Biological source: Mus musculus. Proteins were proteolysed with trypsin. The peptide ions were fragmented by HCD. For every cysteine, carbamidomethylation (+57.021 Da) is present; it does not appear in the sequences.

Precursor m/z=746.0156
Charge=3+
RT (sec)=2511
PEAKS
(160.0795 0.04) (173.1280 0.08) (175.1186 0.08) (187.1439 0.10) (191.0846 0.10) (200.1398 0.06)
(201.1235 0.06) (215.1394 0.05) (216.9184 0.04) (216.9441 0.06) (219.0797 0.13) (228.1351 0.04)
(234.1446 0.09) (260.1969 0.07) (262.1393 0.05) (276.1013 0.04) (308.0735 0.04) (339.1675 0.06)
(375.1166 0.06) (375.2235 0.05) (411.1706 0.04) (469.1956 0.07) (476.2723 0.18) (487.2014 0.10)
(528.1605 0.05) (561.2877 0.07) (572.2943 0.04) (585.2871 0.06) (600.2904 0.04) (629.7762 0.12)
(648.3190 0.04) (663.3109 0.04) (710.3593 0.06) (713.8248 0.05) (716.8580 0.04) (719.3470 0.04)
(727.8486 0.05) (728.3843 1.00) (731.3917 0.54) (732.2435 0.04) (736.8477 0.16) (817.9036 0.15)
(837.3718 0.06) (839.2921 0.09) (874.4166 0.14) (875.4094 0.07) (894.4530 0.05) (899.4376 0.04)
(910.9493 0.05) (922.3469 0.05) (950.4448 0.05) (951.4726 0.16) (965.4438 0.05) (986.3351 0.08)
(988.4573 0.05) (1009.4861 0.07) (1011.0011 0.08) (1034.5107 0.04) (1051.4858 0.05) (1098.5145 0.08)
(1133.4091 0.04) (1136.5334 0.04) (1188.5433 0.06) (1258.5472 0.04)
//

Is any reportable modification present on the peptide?
Yes, oxidation on M1.

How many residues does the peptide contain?
20 amino acid residues.

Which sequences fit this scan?
M(+15.99)AGYYPLVHHTLGSQDTDSK
How sure: 99%
Other contenders: none found

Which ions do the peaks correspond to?
a2 = 191.08, b2 = 219.08, y2 = 234.14, b3 = 276.10, y12^2 = 663.31, y15^2 = 817.90, y8 = 837.37, y16^2 = 899.44, y9 = 950.44, y18^2 = 1009.49, y10 = 1051.49, y11 = 1188.54
Probable second peptide in the scan: MTCM(+15.99)GYPGTTLDK (2+), giving y2 = 262.14, y3 = 375.22, y4 = 476.27, y7 = 731.39, y8 = 894.45, y9 = 951.47, y10 = 1098.51, y11 = 1258.55